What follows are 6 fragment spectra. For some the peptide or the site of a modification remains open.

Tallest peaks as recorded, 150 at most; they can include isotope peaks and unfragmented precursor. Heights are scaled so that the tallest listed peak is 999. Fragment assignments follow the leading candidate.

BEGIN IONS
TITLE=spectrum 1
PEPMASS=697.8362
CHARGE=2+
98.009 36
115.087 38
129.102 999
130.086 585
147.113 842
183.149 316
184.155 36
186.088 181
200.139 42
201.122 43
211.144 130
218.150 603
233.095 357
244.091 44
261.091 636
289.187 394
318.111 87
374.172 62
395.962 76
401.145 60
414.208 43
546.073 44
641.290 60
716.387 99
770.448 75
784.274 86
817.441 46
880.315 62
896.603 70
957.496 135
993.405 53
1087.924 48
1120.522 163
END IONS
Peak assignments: y1-H2O at 129.102; y1 at 147.113; int(PM(diox)) at 261.091; y2 at 218.150; y1-NH3 at 130.086; y3 at 289.187; int(PM(diox)-CO) at 233.095; a2 at 183.149; y10-CH4SO at 957.496; b2 at 211.144; y7 at 716.387; int(PM(diox)G) at 318.111; b3 at 374.172; y12++ at 641.290; b9 at 993.405; y8 at 817.441; int(EN) at 244.091; y2-NH3 at 201.122; y2-H2O at 200.139; a2 M+1 at 184.155
Interpretation: LPM(diox)GM(ox)TAENLAAK
Est. probability: 90%
Other possibilities: none in contention

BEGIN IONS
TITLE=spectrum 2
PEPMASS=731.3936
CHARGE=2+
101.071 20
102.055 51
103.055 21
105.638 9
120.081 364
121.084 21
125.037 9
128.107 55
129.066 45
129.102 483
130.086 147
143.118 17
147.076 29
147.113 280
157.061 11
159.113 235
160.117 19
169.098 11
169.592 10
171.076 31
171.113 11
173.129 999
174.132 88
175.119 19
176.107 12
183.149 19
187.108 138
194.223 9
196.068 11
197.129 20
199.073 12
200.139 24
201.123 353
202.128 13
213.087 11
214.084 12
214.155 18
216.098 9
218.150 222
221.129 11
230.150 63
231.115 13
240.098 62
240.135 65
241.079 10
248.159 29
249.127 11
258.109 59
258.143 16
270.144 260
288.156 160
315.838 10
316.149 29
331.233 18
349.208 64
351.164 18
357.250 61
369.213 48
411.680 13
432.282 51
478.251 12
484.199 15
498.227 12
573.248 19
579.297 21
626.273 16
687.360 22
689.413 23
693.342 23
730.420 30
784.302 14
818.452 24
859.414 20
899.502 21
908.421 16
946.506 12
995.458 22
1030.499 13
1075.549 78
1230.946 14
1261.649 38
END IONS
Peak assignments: a2 at 173.129; y1-H2O at 129.102; b2 at 201.123; y1 at 147.113; b3-H2O at 270.144; int(SV-CO) at 159.113; y2 at 218.150; b3 at 288.156; y1-NH3 at 130.086; int(SV) at 187.108; a2 M+1 at 174.132; y9 at 1075.549; int(EK-H2O) at 240.135; int(EK-CO) at 230.150; int(Q(deam)Q) at 258.109; E immonium at 102.055; y4 at 432.282; b4-H2O at 369.213; y11 at 1261.649; int(SVQ(deam)) at 316.149; y7 at 818.452; y2-H2O at 200.139; y6 at 689.413; y10-NH3++ at 579.297; Q immonium at 101.071; int(SV-CO) M+1 at 160.117; y3 at 331.233; int(EK) at 258.143; b9 at 1030.499; b2 M+1 at 202.128; y8 at 946.506; int(SV-H2O) at 169.098
Interpretation: SISVQ(deam)QEKETIAK
Est. probability: 90%
Other possibilities: SISVQQ(deam)EKETIAK - 5%

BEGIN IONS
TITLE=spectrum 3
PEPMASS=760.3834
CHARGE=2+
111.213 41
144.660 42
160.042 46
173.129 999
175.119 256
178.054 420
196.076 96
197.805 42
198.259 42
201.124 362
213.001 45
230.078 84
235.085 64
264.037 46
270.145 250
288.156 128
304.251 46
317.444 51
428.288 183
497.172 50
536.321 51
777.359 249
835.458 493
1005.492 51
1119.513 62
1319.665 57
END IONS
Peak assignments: a2 at 173.129; b2 at 201.124; y1 at 175.119; b3-H2O at 270.145; y7 at 777.359; b3 at 288.156; int(NN(deam)) at 230.078; y10 at 1119.513; y12 at 1319.665; y9 at 1005.492
Interpretation: TVSLNN(deam)LSADEVTR
Est. probability: 70%
Other possibilities: TVSLN(deam)NLSADEVTR - 5%

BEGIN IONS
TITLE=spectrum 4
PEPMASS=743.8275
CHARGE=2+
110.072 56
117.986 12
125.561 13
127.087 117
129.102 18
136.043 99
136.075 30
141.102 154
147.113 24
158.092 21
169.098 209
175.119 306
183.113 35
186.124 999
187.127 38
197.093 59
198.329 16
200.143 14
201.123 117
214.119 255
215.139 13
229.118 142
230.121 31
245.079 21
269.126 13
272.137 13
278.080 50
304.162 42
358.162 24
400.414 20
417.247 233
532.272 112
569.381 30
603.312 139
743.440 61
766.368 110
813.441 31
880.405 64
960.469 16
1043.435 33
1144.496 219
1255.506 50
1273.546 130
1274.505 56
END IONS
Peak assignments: a2 at 186.124; y1 at 175.119; b2 at 214.119; y3 at 417.247; y9 at 1144.496; int(VE) at 229.118; y5 at 603.312; y10 at 1273.546; int(VE-CO) at 201.123; y4 at 532.272; y6 at 766.368; y7 at 880.405; b2-NH3 at 197.093; int(M(diox)N) at 278.080; y2 at 304.162; a2 M+1 at 187.127; y8 at 1043.435; int(VE) M+1 at 230.121; Y immonium at 136.075; int(DIE) at 358.162; y1-NH3 at 158.092
Interpretation: NVETM(diox)NYADIER
Est. probability: 90%
Other possibilities: none in contention

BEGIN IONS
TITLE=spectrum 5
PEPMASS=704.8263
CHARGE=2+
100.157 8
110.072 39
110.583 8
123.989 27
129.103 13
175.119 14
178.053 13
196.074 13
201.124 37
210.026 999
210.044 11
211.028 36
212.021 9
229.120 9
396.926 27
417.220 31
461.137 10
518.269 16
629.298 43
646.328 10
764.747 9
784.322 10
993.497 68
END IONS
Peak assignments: y6 at 629.298; H immonium at 110.072; a2 at 201.124; y4 at 417.220; y1 at 175.119; b2 at 229.120
Interpretation: EVLDGHEPDGGQR
Est. probability: 75%
Other possibilities: none in contention

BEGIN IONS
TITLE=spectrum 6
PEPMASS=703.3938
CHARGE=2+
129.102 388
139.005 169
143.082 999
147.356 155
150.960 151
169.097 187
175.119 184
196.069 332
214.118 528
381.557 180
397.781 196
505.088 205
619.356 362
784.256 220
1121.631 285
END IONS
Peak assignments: b2 at 143.082; b3 at 214.118; y5 at 619.356; y10 at 1121.631; y1 at 175.119
Interpretation: AAAASTSVKPIFSR
Est. probability: 90%
Other possibilities: none in contention

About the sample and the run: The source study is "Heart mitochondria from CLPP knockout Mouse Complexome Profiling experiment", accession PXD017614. The sample analysed here came from Mus musculus. The peptides come from proteins digested with trypsin. Mass spectrometer used: Q Exactive. Fragments with a clear isotope pattern were recalculated as singly charged ions.